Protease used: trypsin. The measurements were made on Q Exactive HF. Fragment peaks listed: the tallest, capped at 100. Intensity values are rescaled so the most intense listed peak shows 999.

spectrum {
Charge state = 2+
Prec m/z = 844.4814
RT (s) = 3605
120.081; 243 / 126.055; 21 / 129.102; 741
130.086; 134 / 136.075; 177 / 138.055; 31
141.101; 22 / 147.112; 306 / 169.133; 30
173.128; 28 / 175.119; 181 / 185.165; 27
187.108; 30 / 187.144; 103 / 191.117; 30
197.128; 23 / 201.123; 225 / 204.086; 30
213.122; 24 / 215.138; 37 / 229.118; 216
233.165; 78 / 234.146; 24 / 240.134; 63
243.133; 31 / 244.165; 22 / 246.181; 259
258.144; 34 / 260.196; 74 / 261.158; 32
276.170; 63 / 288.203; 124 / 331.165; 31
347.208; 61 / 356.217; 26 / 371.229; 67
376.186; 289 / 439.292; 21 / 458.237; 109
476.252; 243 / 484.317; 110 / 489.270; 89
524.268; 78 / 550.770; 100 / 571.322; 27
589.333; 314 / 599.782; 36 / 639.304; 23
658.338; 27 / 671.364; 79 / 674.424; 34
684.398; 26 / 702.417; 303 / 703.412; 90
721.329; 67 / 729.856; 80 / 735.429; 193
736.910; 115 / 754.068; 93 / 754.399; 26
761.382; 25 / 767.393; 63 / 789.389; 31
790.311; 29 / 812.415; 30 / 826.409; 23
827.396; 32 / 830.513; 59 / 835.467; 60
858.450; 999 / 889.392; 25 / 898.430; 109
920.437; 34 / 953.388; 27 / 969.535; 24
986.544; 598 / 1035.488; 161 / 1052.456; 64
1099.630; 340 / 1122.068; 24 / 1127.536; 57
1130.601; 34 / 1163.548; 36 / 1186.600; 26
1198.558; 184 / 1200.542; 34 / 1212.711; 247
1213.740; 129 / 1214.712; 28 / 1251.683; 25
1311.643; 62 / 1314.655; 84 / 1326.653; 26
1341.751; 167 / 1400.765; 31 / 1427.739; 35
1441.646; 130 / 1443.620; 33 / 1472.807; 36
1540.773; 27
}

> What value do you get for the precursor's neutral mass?
A neutral mass of 1686.948 Da follows from (m/z − 1.00728) × 2.

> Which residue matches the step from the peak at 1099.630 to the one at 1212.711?
Observed 113.081, residue mass 113.084, matched to leucine or isoleucine (L/I).

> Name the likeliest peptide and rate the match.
{"AFKELIKPVMNELR": "99%"}

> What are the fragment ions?
858.450 y7
986.544 y8
1099.630 y9
589.333 b5
702.417 b6
1212.711 y10
120.081 immonium F
476.252 b4
735.429 y12++
175.119 y1
1341.751 y11
288.203 y2
458.237 b4-H2O
371.229 int(KEL)
276.170 int(FK)
240.134 int(KE-H2O)
347.208 b3
830.513 b7
215.138 int(EL-CO)
674.424 a6
258.144 int(KE)
243.133 int(EL)
1400.765 b12
169.133 int(PV-CO)
191.117 a2
571.322 b5-H2O
356.217 int(ELI)
197.128 int(PV)

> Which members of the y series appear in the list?
y1, y2, y7, y8, y9, y10, y11 and y12.

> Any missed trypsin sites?
Number missed: 1, directly after K3.

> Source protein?
Apolipophorins (100120378, A0A7M7G5E8), residues 3093 to 3106.